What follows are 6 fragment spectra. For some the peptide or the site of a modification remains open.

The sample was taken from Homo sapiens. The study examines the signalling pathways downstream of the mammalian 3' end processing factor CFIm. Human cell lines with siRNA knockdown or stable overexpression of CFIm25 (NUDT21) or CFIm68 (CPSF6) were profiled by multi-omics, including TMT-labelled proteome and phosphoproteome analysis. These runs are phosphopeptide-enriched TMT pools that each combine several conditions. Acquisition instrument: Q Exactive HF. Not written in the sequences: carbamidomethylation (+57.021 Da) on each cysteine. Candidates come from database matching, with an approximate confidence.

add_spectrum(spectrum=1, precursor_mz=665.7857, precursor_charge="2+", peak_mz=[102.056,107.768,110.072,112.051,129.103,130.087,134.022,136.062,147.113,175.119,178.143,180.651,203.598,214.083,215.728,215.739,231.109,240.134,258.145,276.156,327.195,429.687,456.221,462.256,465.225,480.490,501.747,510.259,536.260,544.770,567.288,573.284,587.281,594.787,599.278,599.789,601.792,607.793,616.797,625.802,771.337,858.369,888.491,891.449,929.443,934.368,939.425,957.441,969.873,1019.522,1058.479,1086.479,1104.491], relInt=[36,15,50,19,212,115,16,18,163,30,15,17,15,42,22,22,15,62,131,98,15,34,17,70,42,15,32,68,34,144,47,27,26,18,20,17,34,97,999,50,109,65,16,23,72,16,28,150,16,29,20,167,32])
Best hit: SGS[Phospho]QGRTDSVEK
Conf.: near certain, 98%
Other contenders: none
Elemental formula: C48H84N17O25P
Observed mass: 1329.557 Da
Order taken from the database: S1-S3, G5-D8, S9-V10
Peak identities: [(102.056, "imm E"), (129.103, "y1-H2O"), (130.087, "y1-NH3"), (147.113, "y1"), (214.083, "b3-H3PO4"), (258.145, "y2-H2O"), (276.156, "y2"), (429.687, "b9-H3PO4++"), (462.256, "y4"), (501.747, "y9-NH3++"), (510.259, "y9++"), (544.770, "y10-H3PO4++"), (573.284, "y11-H3PO4++"), (616.797, "prec-H3PO4++"), (771.337, "b8-H3PO4"), (858.369, "b9-H3PO4"), (891.449, "y8"), (957.441, "b10-H3PO4"), (1086.479, "b11-H3PO4")]

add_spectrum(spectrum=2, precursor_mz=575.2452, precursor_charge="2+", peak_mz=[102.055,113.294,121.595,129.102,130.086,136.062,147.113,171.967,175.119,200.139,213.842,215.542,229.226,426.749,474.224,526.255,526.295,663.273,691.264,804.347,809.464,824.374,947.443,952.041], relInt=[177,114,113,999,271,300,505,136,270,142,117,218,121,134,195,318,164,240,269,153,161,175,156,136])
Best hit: ARY[Phospho]HT[Phospho]LTK
Conf.: very likely, 85%
Other contenders: ARY[Phospho]HTLT[Phospho]K (long shot, 10%)
The fragments leave the site open.
Elemental formula: C44H74N14O18P2
Observed mass: 1148.476 Da
Order taken from the database: A1-T7
Peak identities (top candidate): [(129.102, "y1-H2O"), (130.086, "y1-NH3"), (147.113, "y1"), (526.255, "prec-H3PO4++"), (691.264, "b5-H3PO4"), (804.347, "b6-H3PO4"), (824.374, "y6-H3PO4")]

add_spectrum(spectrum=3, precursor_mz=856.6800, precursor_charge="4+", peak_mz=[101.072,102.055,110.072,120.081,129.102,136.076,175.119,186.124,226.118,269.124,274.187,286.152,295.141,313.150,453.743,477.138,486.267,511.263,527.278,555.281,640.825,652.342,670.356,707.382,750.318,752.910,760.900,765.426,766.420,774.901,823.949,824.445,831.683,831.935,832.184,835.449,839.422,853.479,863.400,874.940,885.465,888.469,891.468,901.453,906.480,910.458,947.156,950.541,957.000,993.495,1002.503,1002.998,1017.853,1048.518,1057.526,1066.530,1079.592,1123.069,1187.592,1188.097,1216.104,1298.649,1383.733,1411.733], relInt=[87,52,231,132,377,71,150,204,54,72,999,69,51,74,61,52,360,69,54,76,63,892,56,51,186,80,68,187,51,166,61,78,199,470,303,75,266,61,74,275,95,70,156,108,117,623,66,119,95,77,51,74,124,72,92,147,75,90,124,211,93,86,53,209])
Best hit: unidentified
Observed mass: 3422.691 Da

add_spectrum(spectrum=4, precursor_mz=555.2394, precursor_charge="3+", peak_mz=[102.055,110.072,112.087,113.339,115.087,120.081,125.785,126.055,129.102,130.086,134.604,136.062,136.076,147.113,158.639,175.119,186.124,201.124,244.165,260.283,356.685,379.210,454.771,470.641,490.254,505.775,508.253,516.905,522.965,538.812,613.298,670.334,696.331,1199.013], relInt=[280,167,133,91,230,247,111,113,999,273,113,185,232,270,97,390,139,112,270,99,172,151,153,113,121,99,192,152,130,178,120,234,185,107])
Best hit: no peptide assigned
Observed mass: 1662.696 Da

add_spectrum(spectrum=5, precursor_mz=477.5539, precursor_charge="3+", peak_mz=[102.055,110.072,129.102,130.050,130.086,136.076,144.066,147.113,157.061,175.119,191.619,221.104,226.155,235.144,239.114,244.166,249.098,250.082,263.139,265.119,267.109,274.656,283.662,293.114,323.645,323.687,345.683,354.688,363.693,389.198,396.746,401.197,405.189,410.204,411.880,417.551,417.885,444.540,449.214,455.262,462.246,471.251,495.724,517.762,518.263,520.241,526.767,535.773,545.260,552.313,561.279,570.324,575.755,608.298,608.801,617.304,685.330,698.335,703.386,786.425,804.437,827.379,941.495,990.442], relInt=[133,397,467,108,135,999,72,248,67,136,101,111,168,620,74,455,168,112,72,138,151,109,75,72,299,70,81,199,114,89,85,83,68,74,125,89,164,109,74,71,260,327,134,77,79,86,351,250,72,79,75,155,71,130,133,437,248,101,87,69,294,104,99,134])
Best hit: VYEHTSRFS[Phospho]PK
Conf.: likely, 80%
Other contenders: VYEHTS[Phospho]RFSPK (long shot, 15%)
The fragments leave the site open.
Observed mass: 1429.640 Da
Peak identities (top candidate): [(102.055, "imm E"), (110.072, "imm H"), (129.102, "y1-H2O"), (130.086, "y1-NH3"), (136.076, "imm Y"), (147.113, "y1"), (221.104, "int. HT-H2O"), (226.155, "y2-H2O"), (235.144, "a2"), (239.114, "int. HT"), (244.166, "y2"), (249.098, "int. EH-H2O"), (263.139, "b2"), (265.119, "int. YE-CO"), (267.109, "int. EH"), (293.114, "int. YE"), (471.251, "y8-H3PO4++"), (520.241, "y8++"), (535.773, "y9-H3PO4++"), (545.260, "b9-H3PO4++"), (575.755, "y9-H2O++"), (617.304, "y10-H3PO4++"), (703.386, "y6-H3PO4"), (804.437, "y7-H3PO4"), (941.495, "y8-H3PO4")]

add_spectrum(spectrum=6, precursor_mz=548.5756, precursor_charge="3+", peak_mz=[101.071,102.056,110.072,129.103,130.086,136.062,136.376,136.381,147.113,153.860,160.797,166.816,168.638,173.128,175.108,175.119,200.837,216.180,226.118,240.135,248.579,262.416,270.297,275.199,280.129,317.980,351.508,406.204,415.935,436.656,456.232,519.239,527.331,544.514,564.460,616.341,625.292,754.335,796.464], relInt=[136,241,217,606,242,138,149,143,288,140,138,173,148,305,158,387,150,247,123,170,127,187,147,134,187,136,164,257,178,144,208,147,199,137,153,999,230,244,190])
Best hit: unidentified
Observed mass: 1642.705 Da